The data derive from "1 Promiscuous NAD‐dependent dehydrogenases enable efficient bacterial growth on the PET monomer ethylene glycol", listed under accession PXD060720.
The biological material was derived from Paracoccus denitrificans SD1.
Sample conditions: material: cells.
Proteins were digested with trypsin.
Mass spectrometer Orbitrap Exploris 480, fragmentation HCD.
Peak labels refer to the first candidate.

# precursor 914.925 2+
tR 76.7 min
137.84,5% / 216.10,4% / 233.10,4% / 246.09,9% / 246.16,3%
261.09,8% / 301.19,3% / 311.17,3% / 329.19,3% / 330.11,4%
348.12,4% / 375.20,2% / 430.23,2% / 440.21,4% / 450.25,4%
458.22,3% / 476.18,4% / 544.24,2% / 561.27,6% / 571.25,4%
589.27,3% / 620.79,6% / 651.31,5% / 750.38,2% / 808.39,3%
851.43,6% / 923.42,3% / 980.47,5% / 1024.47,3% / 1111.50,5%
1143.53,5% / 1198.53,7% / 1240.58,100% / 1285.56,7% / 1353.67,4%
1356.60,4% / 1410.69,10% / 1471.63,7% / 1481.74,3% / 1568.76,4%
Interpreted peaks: y2 (246.16) | y3 (375.20) | y5 (651.31) | y6 (750.38) | y7 (851.43) | y8 (980.47) | y9 (1143.53) | y10 (1240.58) | y10^2 (620.79) | y11 (1353.67) | y12 (1410.69) | y13 (1481.74) | y14 (1568.76) | b2 (261.09) | b3 (348.12) | b5 (476.18) | b6 (589.27) | b3-18 (330.11) | b6-18 (571.25) | a2 (233.10) | a6 (561.27) | int(SAG) (216.10)
Possible peptides: {"MESAGLPYETVFEEAR": 0.99}
Chemical formula: C80H121N19O28S
Calculated monoisotopic mass: 1827.8349 Da
Explained intensity: 72%
Backbone bonds with an ion: 12 of 15
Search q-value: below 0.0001
Source protein: Homoserine dehydrogenase (Pden_3678, A1B8A1)
Location: 179-194
Precursor neutral mass: 1827.835 Da
Order not shown by the fragments: M1-E2, F12-E13, A15-R16
Probably co-isolated: MNIDASSSTDSGVDFGAR/2 at m/z 915.40, with b2 (246.09) | y4 (450.25) | y8 (808.39) | y9 (923.42) | y10 (1024.47) | y11 (1111.50) | y12 (1198.53) | y13 (1285.56) | y14 (1356.60) | y15 (1471.63)